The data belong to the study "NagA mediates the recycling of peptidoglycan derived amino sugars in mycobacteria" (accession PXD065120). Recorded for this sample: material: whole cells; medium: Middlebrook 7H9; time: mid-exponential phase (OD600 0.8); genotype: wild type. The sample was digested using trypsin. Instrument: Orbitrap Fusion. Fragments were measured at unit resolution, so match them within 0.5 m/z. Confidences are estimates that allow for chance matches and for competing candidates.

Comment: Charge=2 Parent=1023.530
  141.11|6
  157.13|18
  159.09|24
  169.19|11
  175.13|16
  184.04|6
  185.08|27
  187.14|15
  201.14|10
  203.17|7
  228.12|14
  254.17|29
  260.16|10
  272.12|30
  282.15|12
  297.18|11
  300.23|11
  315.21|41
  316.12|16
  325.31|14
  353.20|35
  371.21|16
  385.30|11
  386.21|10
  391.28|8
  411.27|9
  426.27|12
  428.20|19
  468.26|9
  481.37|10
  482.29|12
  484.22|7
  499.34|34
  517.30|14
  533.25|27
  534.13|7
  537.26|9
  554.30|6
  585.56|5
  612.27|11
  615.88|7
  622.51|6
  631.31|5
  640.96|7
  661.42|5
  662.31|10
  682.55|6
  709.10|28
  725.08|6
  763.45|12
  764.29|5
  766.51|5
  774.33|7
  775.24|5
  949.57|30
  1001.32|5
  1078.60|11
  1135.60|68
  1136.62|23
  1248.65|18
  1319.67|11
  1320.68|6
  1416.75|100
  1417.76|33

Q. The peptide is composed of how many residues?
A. Its length is 20 residues.

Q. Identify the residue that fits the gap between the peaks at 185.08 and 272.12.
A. The gap equals 87.04 and corresponds to serine (S), which has a residue mass of 87.03.

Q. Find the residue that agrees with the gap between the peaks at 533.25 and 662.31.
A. Gap: 129.06 | Match: glutamate (E) | Residue mass: 129.04

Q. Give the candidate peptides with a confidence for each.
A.
  AISVQMPALGESVTEGTVTR | secure

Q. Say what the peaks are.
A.
mz,ion
157.13,a2 or y1-H2O
175.13,y1
185.08,b2
254.17,b3-H2O
272.12,b3
353.20,b4-H2O
371.21,b4
481.37,b5-H2O
482.29,b5-NH3
499.34,b5
533.25,y5
534.13,y5 isotope
612.27,b6-H2O
615.88,y12-H2O++
662.31,y6
709.10,y14++
763.45,y7
764.29,y7 isotope
774.33,y15++
949.57,y9
1078.60,y10
1135.60,y11
1136.62,y11 isotope
1248.65,y12
1319.67,y13
1320.68,y13 isotope
1416.75,y14
1417.76,y14 isotope

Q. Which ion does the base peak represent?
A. The m/z 1416.75 peak is y14, meaning the last 14 residues (PALGESVTEGTVTR), charge 1+.

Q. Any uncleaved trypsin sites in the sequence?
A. No, none.

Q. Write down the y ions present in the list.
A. y1, y5, y6, y7, y9, y10, y11, y12, y13, y14 and y15.

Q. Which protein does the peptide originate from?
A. Dihydrolipoamide acetyltransferase component of pyruvate dehydrogenase complex (sucB, I7GD73), residues 2 to 21.